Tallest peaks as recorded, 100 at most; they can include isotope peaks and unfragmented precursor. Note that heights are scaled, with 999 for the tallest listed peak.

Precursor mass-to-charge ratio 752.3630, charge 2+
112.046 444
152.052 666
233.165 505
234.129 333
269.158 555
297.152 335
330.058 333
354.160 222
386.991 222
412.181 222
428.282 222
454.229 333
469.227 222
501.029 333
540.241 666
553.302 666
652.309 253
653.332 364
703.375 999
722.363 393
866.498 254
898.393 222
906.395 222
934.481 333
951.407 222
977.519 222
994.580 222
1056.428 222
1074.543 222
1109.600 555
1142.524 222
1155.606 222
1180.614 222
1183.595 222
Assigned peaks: 703.375 -> p-H3PO4^2, 540.241 -> b6-H3PO4, 553.302 -> y5, 1109.600 -> y10, 653.332 -> b7-H3PO4, 297.152 -> b4-H3PO4, 454.229 -> y4, 866.498 -> y8, 412.181 -> b5-H3PO4, 951.407 -> b9, 977.519 -> y9-NH3, 1180.614 -> y11
Possible peptides:
- GVS[+79.9663]ADQISIVSYGK: 0.99
Theoretical neutral mass: 1502.7018 Da; Share of listed intensity explained: 43%; Bond coverage: 5 of 13; Neutral mass: 1502.711 Da

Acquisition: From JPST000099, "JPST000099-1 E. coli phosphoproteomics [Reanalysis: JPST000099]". The sample comes from Escherichia coli. Sample details: extract: phosphopeptide enrichment. The peptides come from proteins digested with trypsin. The peptides were measured on TripleTOF 5600.